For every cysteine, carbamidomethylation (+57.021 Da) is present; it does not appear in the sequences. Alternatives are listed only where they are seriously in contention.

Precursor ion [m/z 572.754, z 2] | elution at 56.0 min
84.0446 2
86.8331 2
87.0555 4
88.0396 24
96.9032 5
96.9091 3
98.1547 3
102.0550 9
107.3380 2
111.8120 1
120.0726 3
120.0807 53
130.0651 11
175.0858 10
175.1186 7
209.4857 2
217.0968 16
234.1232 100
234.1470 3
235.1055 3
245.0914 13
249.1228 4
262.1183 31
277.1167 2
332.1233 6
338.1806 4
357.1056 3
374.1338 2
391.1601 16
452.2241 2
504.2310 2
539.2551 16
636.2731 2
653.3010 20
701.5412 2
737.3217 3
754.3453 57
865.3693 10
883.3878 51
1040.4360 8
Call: NFETNSNYR, probability 99%
Modified residues: none; Chemical formula: C48H69N15O18; Theoretical neutral mass: 1143.4945 Da; Share of listed intensity explained: 79%; Cleavages seen: 7 of 8; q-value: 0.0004; Order not fixed by the main ion series: N1-F2
Annotation:
84.0446  Imm-E-H2O
87.0555  a1
102.0550  Imm-E
120.0807  Imm-F
175.1186  y1
234.1232  a2
245.0914  b2-NH3
249.1228  internal FE-CO
262.1183  b2
277.1167  internal FE
338.1806  y2
374.1338  b3-NH3
391.1601  b3
452.2241  y3
539.2551  y4
636.2731  y5-NH3
653.3010  y5
737.3217  y6-NH3
754.3453  y6
865.3693  y7-H2O
883.3878  y7

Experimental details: The sample under study is from Phormidium sp. OSCR. Recorded for this sample: material: cell pellet; treatment: 13C-bicarbonate (2% 13C); setting: stirred photobioreactor, 16:8 h light:dark. Digestion enzyme: trypsin. Tandem mass spectra were obtained on Q Exactive by means of HCD fragmentation.